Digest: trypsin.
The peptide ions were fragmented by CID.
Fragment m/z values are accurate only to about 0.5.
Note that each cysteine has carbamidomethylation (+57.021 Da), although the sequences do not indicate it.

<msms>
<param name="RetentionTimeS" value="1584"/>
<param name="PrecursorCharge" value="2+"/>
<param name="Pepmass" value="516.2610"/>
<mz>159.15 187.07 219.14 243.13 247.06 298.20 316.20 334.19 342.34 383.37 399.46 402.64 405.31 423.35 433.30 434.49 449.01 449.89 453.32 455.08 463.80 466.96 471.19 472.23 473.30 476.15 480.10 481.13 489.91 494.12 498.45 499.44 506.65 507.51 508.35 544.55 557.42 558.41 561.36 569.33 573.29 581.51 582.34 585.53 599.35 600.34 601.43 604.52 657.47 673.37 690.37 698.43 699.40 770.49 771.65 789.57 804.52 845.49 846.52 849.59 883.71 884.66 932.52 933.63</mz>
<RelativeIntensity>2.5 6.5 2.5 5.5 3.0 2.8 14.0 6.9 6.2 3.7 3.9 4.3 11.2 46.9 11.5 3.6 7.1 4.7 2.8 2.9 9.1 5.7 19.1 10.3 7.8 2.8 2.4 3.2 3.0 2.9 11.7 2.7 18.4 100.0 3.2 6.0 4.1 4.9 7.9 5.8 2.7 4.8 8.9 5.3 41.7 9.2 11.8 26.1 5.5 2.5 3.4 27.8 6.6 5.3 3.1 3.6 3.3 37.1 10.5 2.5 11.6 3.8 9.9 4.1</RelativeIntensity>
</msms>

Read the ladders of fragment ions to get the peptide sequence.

From precursor m/z 516.2610 and charge 2+, the neutral mass comes to 1030.507 Da.

y-ion ladder, read starting at the C-terminus, from H2O plus a proton (19.018):
y2 243.13: +224.11 = a gap, perhaps H + S
y3 342.34: +99.21 = V
y4 471.19: +128.85 = E
y5 599.35: +128.16 = K/Q
y6 698.43: +99.08 = V
y7 845.49: +147.06 = F
y8 932.52: +87.03 = S
MH+ - last y ion: 98.99 = V

Reading from the N-terminal end, the b series starts at a proton (1.007):
b ion 187.07: +186.06 = a gap, perhaps W, or A + D, or E + G, or S + V
b ion 334.19: +147.12 = F
b ion 433.30: +99.11 = V
b ion 561.36: +128.06 = K/Q
b ion 690.37: +129.01 = E
b ion 789.57: +99.20 = V
Subtract the last b ion from the whole peptide (MH+, less water): 223.93 = a gap, perhaps H + S

Partial sequence: VSFV(K/Q)EV[gap 224.11].

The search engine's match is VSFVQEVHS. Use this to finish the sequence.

The gap of 224.11 is HS, calculated 224.091.
Total: 1030.508 Da calculated, 1030.507 Da from the precursor.

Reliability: very high
Fragment assignments: 243.13: y2, 342.34: y3, 471.19: y4, 599.35: y5, 698.43: y6, 845.49: y7, 423.35: y7^2, 932.52: y8, 187.07: b2, 334.19: b3, 433.30: b4, 561.36: b5, 690.37: b6, 789.57: b7, 463.80: b8^2, 453.32: y4-H2O, 582.34: y5-NH3, 316.20: b3-H2O, 673.37: b6-NH3, 159.15: a2, 405.31: a4, 507.51: precursor-H2O^2, 434.49: b4 iso1, 600.34: y5 iso1, 699.40: y6 iso1, 846.52: y7 iso1, 933.63: y8 iso1